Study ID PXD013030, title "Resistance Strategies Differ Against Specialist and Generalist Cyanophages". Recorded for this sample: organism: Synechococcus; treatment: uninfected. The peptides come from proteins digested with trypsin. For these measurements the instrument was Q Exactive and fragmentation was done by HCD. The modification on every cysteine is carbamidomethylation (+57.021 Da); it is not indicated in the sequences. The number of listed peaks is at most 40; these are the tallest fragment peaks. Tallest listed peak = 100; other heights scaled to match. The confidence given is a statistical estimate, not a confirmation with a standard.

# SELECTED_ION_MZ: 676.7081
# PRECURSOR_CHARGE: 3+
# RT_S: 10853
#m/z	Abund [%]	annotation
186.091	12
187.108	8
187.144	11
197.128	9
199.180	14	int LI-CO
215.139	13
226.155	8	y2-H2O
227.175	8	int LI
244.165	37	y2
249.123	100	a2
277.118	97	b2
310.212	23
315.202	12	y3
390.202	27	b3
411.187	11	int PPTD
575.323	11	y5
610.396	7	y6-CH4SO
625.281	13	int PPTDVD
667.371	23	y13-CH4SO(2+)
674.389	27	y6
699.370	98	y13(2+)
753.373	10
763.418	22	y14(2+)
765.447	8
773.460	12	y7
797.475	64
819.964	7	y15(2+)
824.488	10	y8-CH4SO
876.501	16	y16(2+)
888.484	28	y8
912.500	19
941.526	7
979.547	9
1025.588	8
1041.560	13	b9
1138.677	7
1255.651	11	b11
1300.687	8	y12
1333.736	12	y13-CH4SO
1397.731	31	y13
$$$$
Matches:
- FELIKPPTDVDVVM[Oxidation]IAPK: almost certain
PTMs: oxidation on M14
Molecular formula: C94H154N20O27S
Share of listed intensity explained: 76%
Bond coverage: 12 of 17
Order taken from the database: F1-E2, P7-D9, M14-I15, P17-K18
Further peaks fit a co-eluting peptide: ITLLDPPELITK (2+, m/z 676.90): 215.139 -> b2; 797.475 -> y7; 912.500 -> y8; 1025.588 -> y9; 1138.677 -> y10